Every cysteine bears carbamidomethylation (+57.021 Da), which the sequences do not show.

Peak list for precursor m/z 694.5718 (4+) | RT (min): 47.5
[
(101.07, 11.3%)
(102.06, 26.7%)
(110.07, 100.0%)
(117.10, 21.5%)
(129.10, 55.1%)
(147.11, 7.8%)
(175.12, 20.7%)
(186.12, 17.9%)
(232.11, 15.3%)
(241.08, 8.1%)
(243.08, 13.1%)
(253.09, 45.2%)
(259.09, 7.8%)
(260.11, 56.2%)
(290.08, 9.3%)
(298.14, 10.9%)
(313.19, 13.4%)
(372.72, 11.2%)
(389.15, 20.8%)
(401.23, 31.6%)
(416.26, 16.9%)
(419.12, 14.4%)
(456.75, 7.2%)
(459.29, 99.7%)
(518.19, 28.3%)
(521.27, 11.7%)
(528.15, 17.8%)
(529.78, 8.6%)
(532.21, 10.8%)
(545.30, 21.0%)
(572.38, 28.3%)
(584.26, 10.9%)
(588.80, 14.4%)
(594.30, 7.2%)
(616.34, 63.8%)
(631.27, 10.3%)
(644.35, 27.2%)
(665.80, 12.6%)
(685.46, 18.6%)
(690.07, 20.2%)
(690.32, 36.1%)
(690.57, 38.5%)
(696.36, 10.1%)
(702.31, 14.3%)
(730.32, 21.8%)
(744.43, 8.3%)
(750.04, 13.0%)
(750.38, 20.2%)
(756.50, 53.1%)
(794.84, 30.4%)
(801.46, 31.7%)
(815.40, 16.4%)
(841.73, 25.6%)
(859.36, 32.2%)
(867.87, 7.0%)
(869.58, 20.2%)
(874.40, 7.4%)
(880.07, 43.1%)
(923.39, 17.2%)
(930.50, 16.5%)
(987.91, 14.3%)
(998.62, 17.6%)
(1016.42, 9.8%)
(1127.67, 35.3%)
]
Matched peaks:
m/z 175.12: y1
m/z 416.26: y3
m/z 545.30: y4
m/z 616.34: y5
m/z 744.43: y6
m/z 372.72: y6^2+
m/z 801.46: y7
m/z 401.23: y7^2+
m/z 930.50: y8
m/z 529.78: y9^2+
m/z 594.30: y10^2+
m/z 750.04: y18^3+
m/z 841.73: y20^3+
m/z 880.07: y21^3+
m/z 253.09: b2
m/z 528.15: b4
m/z 584.26: b9^2+
m/z 665.80: b10^2+
m/z 730.32: b11^2+
m/z 794.84: b12^2+
m/z 859.36: b13^2+
m/z 923.39: b14^2+
m/z 987.91: b15^2+
m/z 1016.42: b16^2+
m/z 456.75: y8-H2O^2+
m/z 521.27: y9-NH3^2+
m/z 690.07: precursor-H2O^4+
m/z 690.32: precursor-NH3^4+
m/z 186.12: internal GK
m/z 241.08: internal EE-H2O
m/z 259.09: internal EE
m/z 389.15: internal CDL
m/z 101.07: imm. Q
m/z 102.06: imm. E
m/z 110.07: imm. H
m/z 690.57: precursor-NH3^4+ isotope
m/z 750.38: y18^3+ isotope
Potential peptides:
1) HDCDLLREQYEEEQEGKAELQR, confident, 99%
Modifications: only the fixed ones; Formula: C114H179N35O44S; Matched intensity: 57%; Order taken from the database: C3-D4, L5-Q9, L20-Q21

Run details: Sampled organism(s): Homo sapiens. Digestion: trypsin. MS2 fragmentation method: HCD.